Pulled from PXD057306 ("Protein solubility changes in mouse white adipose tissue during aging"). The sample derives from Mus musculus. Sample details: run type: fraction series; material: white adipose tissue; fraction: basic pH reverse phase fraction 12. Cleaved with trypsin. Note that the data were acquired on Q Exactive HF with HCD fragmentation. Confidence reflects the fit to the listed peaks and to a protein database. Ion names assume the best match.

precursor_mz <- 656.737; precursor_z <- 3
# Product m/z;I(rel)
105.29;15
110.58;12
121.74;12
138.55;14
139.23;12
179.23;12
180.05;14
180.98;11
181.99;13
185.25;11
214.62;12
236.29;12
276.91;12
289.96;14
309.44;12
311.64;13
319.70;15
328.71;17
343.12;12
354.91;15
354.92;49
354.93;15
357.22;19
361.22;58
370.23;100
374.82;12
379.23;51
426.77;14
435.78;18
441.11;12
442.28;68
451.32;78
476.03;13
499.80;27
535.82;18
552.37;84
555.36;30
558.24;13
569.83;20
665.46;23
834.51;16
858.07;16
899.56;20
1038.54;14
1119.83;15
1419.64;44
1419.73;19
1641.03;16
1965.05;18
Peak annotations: 451.32 y1, 552.37 y2, 665.46 y3, 899.56 y5, 442.28 b1, 555.36 b2, 328.71 b3^2+, 379.23 b4^2+, 435.78 b5^2+, 499.80 b6^2+, 319.70 b3-H2O^2+, 370.23 b4-H2O^2+, 426.77 b5-H2O^2+, 569.83 b8-H2O^2+
Shortlist:
1. [+304.2071]-HITTLQASFLTK[+304.2071] (prob. 99%)
Modifications: a TMTpro tag on the N-terminus and a TMTpro tag on K12 | Chemical formula: C78[13C]14H152N18[15N]4O24 | Matched intensity: 49% | Bonds covered: 10 of 11 | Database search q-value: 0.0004 | Protein: Ras-related protein Rab-21 (Rab21, P35282) | Location: 46-57 | Taxon: Mus musculus | Observed mass: 1967.189 Da